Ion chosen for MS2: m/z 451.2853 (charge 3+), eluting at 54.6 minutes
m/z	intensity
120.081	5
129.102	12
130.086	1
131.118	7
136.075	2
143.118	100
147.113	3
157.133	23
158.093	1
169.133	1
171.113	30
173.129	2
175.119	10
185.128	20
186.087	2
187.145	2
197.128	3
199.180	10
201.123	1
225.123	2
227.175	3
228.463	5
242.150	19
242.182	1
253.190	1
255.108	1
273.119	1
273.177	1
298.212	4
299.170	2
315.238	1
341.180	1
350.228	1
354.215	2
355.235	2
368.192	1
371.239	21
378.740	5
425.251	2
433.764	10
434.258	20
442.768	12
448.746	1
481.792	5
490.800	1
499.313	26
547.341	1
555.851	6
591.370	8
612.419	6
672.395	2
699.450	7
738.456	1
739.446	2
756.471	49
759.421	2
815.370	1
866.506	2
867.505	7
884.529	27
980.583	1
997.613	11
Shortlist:
  GIALLQGSLKPVR 99%
Formula: C61H110N18O16; Calculated mass: 1350.8347 Da; Precursor error: -0.5 ppm; From protein: DNA polymerase theta (POLQ, O75417); Location: 504-516; Taxon: Homo sapiens; Residues whose order the peaks leave open: G1-I2, L9-K10, P11-V12
Assigned peaks: 143.118 a2 | 157.133 int(IA-CO) | 158.093 y1-NH3 | 169.133 int(PV-CO) | 171.113 b2 | 173.129 int(SL-CO) | 175.119 y1 | 185.128 int(IA) | 186.087 int(QG) | 197.128 int(PV) | 199.180 int(LL-CO) | 201.123 int(SL) | 227.175 int(LL) | 242.150 b3 | 255.108 int(QGS-H2O) | 273.119 int(QGS) | 298.212 int(IAL) | 299.170 int(LQG) | 350.228 y6(2+) | 354.215 y3-NH3 | 355.235 b4 | 371.239 y3 | 378.740 y7(2+) | 433.764 y8-H2O(2+) | 434.258 y8-NH3(2+) | 442.768 y8(2+) | 490.800 y9-NH3(2+) | 499.313 y9(2+) | 547.341 y10-NH3(2+) | 555.851 y10(2+) | 591.370 y11(2+) | 612.419 y5 | 699.450 y6 | 738.456 y7-H2O | 739.446 y7-NH3 | 756.471 y7 | 867.505 y8-NH3 | 884.529 y8 | 980.583 y9-NH3 | 997.613 y9

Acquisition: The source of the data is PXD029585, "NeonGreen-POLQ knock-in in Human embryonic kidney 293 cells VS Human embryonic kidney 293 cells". This sample is of Homo sapiens origin. Experimental condition: strain: HEK-293T; material: nuclear extract; extract: mNeonGreen-Trap immunoprecipitation. The protein sample was treated with trypsin for digestion. Instrument used: Orbitrap Exploris 480. Fragmentation used: HCD.